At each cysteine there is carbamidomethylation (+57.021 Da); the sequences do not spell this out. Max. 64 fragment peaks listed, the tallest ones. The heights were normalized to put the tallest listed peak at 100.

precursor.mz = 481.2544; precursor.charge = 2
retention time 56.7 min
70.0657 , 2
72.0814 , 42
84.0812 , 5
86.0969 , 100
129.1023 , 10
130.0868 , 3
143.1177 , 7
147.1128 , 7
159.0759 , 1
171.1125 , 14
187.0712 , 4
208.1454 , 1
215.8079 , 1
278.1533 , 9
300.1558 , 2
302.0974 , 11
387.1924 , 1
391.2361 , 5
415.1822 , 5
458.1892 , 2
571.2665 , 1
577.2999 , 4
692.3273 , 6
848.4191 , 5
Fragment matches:
147.11 → y1+ +K
278.15 → y2+ +M
391.24 → y3+ +L
577.30 → y5+ +AD
692.33 → y6+ +D
848.42 → y8+ +GV
171.11 → b2+ +LG
571.27 → b6+
129.10 → y1-H2O+
130.09 → y1-NH3+
387.19 → y7-H2O++
143.12 → a2+
159.08 → internal-DA-CO
187.07 → internal-DA
300.16 → internal-ADL
302.10 → internal-DAD
415.18 → internal-DADL
72.08 → imm V
84.08 → imm K-NH3
86.10 → imm L/I
Proposed peptide: LGVDADLMK
Est. probability: 99%
Modifications: none
Monoisotopic mass: 960.4950 Da
Precursor error: -0.8 ppm
Matched intensity: 98%
Bonds covered: 7 of 8
Observed mass: 960.494 Da
Residues the ladder does not order: A5-D6

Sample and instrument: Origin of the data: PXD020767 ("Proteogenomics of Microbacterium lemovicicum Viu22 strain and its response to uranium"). The sample analysed here came from Microbacterium sp. LEw-1055. The sample: strain: Viu22. Cleavage enzyme: trypsin. Mass spectrometer used: Q Exactive HF.